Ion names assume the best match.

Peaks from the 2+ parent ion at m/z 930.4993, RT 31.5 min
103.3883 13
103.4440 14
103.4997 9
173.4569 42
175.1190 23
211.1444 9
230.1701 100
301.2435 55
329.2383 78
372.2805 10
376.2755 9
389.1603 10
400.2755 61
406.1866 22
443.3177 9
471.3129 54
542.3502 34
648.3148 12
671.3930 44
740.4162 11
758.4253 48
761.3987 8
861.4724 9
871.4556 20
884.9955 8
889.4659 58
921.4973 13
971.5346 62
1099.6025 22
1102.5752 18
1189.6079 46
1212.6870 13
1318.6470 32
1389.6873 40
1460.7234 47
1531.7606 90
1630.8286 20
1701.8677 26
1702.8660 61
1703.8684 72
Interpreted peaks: y1+ 175.1190, y3+ 406.1866, y5+ 648.3148, y6+ 761.3987, y8+ 971.5346, y9+ 1102.5752, y10+ 1189.6079, y11+ 1318.6470, y12+ 1389.6873, y13+ 1460.7234, y14+ 1531.7606, b1+ 329.2383, b2+ 400.2755, b3+ 471.3129, b4+ 542.3502, b5+ 671.3930, b6+ 758.4253, b7+ 889.4659, b9+ 1099.6025, b10+ 1212.6870, y3-NH3+ 389.1603, b6-H2O+ 740.4162, b7-H2O+ 871.4556, a1+ 301.2435, a2+ 372.2805, a3+ 443.3177, a7+ 861.4724, prec-H2O++ 921.4973, internal PL 211.1444, cleaved tag 230.1701
Ranking:
* (+229.16)-VAAAESMPLLLEC(+57.02)AR | very high, 99%
Mods: a TMT 6/10/11-plex tag on the N-terminus and carbamidomethylation on C13; Molecular formula: C77[13C]4H139N20[15N]O24S2; Explained intensity: 79%; Bonds covered: 11 of 14; Protein match: Importin-5 (IPO5, O00410); Residues: 721-735; Species: Homo sapiens; Neutral mass: 1858.984 Da; Residues the ladder does not order: P8-L9, L11-E12, C13-A14

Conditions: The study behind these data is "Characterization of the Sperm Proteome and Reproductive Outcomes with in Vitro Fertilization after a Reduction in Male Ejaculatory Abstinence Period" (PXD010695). Sample: Homo sapiens. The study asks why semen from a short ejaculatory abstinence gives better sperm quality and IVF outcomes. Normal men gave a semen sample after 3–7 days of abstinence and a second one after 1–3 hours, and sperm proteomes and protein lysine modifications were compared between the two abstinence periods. The sample: material: sperm from semen; clinical group: normal. Digestion protease: trypsin. Which instrument and fragmentation? Orbitrap Fusion and HCD.